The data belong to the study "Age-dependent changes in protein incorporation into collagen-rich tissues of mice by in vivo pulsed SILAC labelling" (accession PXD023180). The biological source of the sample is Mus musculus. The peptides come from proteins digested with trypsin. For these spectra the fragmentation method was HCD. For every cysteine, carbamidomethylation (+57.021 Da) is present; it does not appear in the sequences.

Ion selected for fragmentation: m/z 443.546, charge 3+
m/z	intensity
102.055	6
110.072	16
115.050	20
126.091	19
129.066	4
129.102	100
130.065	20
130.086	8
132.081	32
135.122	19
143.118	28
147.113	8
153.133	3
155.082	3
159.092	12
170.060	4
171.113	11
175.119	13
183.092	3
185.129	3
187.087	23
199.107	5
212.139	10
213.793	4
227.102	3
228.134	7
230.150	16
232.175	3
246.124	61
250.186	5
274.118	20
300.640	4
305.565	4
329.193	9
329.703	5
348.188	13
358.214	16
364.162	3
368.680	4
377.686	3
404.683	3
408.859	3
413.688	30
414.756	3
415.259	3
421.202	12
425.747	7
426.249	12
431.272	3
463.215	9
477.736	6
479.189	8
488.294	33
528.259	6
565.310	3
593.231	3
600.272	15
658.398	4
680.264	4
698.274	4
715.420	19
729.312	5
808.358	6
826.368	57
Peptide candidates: {"SWTKPEHDGGSK": "99%"}
Mods: none | Chemical formula: C57H85N17O20 | Monoisotopic mass: 1327.6157 Da | Intensity explained: 49% | Bond coverage: 8 of 11 | Measured neutral mass: 1327.616 Da | Peptide ends: one end was not made by the enzyme | Order not fixed by the main ion series: S1-W2, G9-S11
Peak annotations: 102.055 = Imm-E; 110.072 = Imm-H; 129.102 = y_1-H2O; 130.086 = y_1-NH3; 147.113 = y_1; 159.092 = Imm-W; 246.124 = a_2; 274.118 = b_2; 300.640 = y_6^2; 348.188 = y_4; 364.162 = int(PEH); 404.683 = y_8-H2O^2; 413.688 = y_8^2; 463.215 = y_5; 477.736 = y_9^2; 479.189 = int(PEHD); 528.259 = y_10^2; 593.231 = int(PEHDGG); 600.272 = y_6; 729.312 = y_7; 808.358 = y_8-H2O; 826.368 = y_8